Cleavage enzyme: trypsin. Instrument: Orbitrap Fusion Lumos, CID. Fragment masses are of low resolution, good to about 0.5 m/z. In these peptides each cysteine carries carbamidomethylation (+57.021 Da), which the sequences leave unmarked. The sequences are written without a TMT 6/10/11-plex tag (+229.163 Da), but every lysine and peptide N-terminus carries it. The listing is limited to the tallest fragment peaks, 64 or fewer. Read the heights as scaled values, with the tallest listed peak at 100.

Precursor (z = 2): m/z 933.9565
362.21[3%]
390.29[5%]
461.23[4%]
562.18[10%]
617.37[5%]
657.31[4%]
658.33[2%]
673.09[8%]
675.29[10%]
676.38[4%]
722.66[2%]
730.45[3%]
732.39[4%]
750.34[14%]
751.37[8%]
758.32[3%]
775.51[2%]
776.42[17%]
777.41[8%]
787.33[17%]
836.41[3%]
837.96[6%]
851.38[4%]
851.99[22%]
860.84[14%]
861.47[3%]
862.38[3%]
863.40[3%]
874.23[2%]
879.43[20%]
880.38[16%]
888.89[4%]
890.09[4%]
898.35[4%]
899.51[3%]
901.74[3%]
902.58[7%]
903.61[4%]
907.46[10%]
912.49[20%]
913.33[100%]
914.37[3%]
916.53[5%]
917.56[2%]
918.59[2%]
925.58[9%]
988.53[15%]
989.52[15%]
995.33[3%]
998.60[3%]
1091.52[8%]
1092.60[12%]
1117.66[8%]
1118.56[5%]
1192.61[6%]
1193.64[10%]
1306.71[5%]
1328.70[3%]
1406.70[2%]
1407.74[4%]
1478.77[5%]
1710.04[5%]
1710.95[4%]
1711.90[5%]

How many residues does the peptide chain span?
Length: 14 residues.

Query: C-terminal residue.
F, that is, phenylalanine.

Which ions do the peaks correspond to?
a1 = 362.21, b1 = 390.29, b2 = 461.23, b3 = 562.18, b4-H2O = 657.31, b10++ = 673.09, b4 = 675.29, b4 isotope = 676.38, y6-H2O = 732.39, y6 = 750.34, y6 isotope = 751.37, b5-H2O = 758.32, b5 = 776.42, b5 isotope = 777.41, y7-H2O = 861.47, y7 = 879.43, b7 = 988.53, y9 = 1091.52, b8 = 1117.66, b8 isotope = 1118.56, y10 = 1192.61, y12 = 1406.70

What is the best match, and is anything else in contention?
CATITPDEARVEEF (prob. 0.99)

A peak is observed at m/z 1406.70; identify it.
The annotation at m/z 1406.70 is y12, which stands for the last 12 residues (TITPDEARVEEF), charge 1+.

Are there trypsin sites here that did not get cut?
n = 1; after R10.

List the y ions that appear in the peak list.
y6, y7, y9, y10 and y12.